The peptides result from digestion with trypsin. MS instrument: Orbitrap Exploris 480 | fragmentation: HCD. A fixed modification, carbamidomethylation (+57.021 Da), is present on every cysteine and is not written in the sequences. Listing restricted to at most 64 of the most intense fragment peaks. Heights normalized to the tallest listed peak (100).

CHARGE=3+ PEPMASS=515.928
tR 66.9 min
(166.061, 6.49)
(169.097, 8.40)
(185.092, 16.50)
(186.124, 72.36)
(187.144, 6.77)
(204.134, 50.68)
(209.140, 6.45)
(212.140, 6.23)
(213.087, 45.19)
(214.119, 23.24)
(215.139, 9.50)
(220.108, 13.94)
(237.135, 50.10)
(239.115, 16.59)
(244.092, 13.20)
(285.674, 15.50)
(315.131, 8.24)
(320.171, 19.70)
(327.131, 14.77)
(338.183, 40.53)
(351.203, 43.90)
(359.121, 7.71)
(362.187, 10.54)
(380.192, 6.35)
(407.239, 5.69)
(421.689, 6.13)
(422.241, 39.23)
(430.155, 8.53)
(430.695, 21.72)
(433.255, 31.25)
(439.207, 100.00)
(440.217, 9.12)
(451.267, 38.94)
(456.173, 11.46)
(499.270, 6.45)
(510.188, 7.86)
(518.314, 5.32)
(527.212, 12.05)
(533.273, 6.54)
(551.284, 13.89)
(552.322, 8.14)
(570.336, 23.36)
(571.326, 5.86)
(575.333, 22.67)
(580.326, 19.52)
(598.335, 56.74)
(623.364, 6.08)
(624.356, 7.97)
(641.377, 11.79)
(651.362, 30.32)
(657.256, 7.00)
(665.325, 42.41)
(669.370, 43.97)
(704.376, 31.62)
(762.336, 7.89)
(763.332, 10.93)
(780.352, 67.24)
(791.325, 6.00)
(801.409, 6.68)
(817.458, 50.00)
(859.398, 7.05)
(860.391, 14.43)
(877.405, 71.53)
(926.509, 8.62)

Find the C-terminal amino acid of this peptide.
Lysine, K.

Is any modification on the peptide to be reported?
No reportable modification.

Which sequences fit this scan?
VHTLFAPDNEAFGK
Confidence: high, 99%
Close rivals: none found

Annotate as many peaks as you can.
y(2) 204.134; y(3) 351.203; y(4) 422.241; y(5) 551.284; y(6) 665.325; y(7) 780.352; y(8) 877.405; y(8)(2+) 439.207; b(2) 237.135; b(3) 338.183; b(4) 451.267; b(5) 598.335; b(6) 669.370; y(2)-18 186.124; y(5)-18 533.273; y(7)-18 762.336; y(7)-17 763.332; y(8)-18 859.398; y(8)-17(2+) 430.695; b(3)-18 320.171; b(4)-18 433.255; b(5)-18 580.326; b(6)-18 651.362; a(2) 209.140; a(5) 570.336; a(6) 641.377; int(AP) 169.097; int(PD-28) 185.092; int(TL-28) 187.144; int(PD) 213.087; int(TL) 215.139; int(HT) 239.115; int(NE) 244.092; int(NEA) 315.131; int(PDN) 327.131; int(DNE) 359.121; int(DNEA) 430.155; int(PDNE) 456.173; int(HTLF) 499.270; int(PDNEA) 527.212

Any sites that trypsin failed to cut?
No missed sites.

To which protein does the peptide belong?
FAS1 domain-containing protein (RvY_15007-1, A0A1D1VUR5, Ramazzottius varieornatus), residues 220 to 233.